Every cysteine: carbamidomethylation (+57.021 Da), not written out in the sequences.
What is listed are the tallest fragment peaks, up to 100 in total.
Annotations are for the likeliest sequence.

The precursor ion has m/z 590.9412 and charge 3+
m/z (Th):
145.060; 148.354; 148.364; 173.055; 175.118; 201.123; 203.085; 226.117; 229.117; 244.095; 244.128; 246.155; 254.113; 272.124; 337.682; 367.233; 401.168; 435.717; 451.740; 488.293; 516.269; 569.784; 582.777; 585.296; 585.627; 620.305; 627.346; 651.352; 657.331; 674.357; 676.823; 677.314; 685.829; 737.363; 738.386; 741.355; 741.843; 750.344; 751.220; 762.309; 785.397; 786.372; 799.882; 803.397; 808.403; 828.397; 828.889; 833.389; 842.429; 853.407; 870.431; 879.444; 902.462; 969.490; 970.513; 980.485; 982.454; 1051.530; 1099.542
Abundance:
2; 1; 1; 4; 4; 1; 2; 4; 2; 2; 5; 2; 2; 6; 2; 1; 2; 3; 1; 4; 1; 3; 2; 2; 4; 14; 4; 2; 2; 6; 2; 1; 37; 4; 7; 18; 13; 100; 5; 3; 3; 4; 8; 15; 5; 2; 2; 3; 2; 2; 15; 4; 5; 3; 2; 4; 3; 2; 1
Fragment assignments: {"a2": 145.060, "b2": 173.055, "y1": 175.118, "int VE-CO": 201.123, "int VE": 229.117, "a3": 244.128, "y2": 246.155, "b3-H2O": 254.113, "b3": 272.124, "b4": 401.168, "y3": 488.293, "y8 2+": 569.784, "y9 2+": 620.305, "y4": 651.352, "y10-H2O 2+": 676.823, "y10-NH3 2+": 677.314, "y10 2+": 685.829, "y5": 738.386, "y11-NH3 2+": 741.843, "y11 2+": 750.344, "y12 2+": 799.882, "y13 2+": 828.397, "y6": 853.407, "y7": 982.454}
Suggested sequence: DGVEMTREDSYK(+114.04)AR
ID confidence: near certain
Other candidates: nothing close
Modifications: a diglycine remnant of ubiquitin on K12 | Theoretical neutral mass: 1769.8003 Da | Precursor error: +0.9 ppm | Bonds covered: 13 of 13 | Protein: Myosin-binding protein C, fast-type (Mybpc2, Q5XKE0) | Protein positions: 376-389 | Organism: Mus musculus | Measured neutral mass: 1769.802 Da
Probable co-eluting peptide: VRELENEVENEQKR [z=3] - b5 627.346, y5 674.357, y6 803.397, b7 870.431, y7 902.462

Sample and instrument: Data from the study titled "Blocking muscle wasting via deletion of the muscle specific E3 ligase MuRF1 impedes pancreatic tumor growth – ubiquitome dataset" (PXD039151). Sample from Mus musculus. The study asks whether the muscle-specific E3 ubiquitin ligase MuRF1 is required for muscle wasting caused by pancreatic cancer. Wild-type and MuRF1 knockout mice received orthotopic KPC pancreatic tumor cells or saline (sham), and tibialis anterior muscles were collected over tumor progression. This dataset covers the ubiquitinome, measured on pooled muscle samples per group. Digestion of the proteins employed trypsin. Mass spectrometer Orbitrap Fusion Lumos, fragmentation HCD.